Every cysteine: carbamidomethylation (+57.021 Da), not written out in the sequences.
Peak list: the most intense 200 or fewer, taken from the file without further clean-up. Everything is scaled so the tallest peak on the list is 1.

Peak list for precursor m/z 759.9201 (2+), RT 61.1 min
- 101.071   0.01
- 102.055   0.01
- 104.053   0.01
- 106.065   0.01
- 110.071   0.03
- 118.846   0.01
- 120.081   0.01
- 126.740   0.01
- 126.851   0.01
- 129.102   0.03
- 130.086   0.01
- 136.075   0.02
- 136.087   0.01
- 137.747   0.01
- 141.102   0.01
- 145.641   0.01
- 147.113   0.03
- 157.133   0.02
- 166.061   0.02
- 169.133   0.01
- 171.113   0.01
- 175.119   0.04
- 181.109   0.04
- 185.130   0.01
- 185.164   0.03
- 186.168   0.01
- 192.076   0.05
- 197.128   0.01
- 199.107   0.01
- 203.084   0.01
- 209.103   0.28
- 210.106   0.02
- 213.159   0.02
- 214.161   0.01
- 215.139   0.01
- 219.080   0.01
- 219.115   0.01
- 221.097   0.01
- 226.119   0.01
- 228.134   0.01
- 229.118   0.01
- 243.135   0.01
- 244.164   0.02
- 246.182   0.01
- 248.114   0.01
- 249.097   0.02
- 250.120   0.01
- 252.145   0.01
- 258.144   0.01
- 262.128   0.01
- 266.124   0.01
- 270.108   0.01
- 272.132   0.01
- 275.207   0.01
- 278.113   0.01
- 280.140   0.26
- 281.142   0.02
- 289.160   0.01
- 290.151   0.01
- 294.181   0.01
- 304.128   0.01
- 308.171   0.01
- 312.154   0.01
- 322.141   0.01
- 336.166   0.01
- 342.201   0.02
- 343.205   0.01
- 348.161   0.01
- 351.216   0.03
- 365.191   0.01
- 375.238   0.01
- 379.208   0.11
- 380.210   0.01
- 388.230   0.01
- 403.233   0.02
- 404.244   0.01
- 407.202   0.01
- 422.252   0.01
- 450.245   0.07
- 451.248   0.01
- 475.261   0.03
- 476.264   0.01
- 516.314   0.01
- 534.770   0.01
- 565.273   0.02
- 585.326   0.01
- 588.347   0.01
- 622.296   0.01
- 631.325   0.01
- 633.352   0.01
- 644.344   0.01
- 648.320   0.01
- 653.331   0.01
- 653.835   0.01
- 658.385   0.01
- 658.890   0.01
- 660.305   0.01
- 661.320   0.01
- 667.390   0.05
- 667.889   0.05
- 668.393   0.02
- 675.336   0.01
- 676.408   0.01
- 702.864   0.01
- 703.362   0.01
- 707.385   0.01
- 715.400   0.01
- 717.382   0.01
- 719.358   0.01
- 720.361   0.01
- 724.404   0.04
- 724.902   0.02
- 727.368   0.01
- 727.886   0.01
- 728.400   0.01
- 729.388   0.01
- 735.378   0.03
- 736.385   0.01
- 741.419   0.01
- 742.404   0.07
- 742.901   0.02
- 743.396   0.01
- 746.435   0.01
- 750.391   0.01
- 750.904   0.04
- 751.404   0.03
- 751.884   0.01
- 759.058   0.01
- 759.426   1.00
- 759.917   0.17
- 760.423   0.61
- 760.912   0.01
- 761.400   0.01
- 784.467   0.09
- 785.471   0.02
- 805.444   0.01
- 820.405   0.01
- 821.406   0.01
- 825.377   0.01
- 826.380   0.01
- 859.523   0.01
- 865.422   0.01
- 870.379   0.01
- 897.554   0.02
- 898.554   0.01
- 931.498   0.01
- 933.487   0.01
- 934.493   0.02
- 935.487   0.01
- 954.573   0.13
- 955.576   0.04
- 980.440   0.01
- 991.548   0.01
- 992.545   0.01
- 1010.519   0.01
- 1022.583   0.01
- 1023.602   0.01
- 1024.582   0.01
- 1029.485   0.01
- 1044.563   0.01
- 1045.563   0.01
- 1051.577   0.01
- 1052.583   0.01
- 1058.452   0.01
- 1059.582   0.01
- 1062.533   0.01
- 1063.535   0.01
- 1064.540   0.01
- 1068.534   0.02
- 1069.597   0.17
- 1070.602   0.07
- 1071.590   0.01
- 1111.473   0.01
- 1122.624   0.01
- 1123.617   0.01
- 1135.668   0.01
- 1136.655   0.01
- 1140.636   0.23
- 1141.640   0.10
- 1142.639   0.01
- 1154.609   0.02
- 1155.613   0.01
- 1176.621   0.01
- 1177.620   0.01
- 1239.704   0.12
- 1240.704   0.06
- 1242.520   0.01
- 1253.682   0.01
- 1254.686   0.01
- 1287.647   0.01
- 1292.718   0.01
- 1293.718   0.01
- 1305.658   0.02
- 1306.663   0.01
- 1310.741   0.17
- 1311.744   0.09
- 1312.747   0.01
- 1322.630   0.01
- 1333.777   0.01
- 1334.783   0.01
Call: AHAVAN(deam)GLPVISVNR
Est. probability: 99%
Not ruled out: nothing close
Mods: deamidation on N6 | Molecular formula: C66H111N21O20 | Theoretical neutral mass: 1517.8314 Da | Bond coverage: 13 of 14
Labelled peaks:
- 175.119: y1
- 289.160: y2
- 388.230: y3
- 475.261: y4
- 588.347: y5
- 784.467: y7
- 897.554: y8
- 954.573: y9
- 1069.597: y10
- 1140.636: y11
- 1239.704: y12
- 1310.741: y13
- 724.404: y14²⁺
- 209.103: b2
- 280.140: b3
- 379.208: b4
- 450.245: b5
- 565.273: b6
- 622.296: b7
- 735.378: b8
- 931.498: b10
- 272.132: y2-NH3
- 1122.624: y11-H2O
- 715.400: y14-H2O²⁺
- 262.128: b3-H2O
- 181.109: a2
- 252.145: a3
- 351.216: a4
- 422.252: a5
- 707.385: a8
- 759.917: precursor²⁺
- 169.133: internal PV-CO
- 171.113: internal AV
- 185.164: internal VI-CO
- 197.128: internal PV
- 213.159: internal VI
- 308.171: internal HAV
- 110.071: immonium H
- 186.168: internal VI-CO M+1
- 210.106: b2 M+1
- 214.161: internal VI M+1
- 281.142: b3 M+1
- 380.210: b4 M+1
- 451.248: b5 M+1
- 476.264: y4 M+1
- 724.902: y14²⁺ M+1
- 736.385: b8 M+1
- 785.471: y7 M+1
- 898.554: y8 M+1
- 955.576: y9 M+1
- 1070.602: y10 M+1
- 1141.640: y11 M+1
- 1142.639: y11 M+2
- 1240.704: y12 M+1
- 1311.744: y13 M+1
- 1312.747: y13 M+2

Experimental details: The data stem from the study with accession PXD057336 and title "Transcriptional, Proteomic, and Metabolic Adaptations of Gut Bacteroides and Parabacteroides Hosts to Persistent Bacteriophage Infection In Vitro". The proteins were cleaved with trypsin. MS instrument: Orbitrap Exploris 480 | fragmentation: HCD.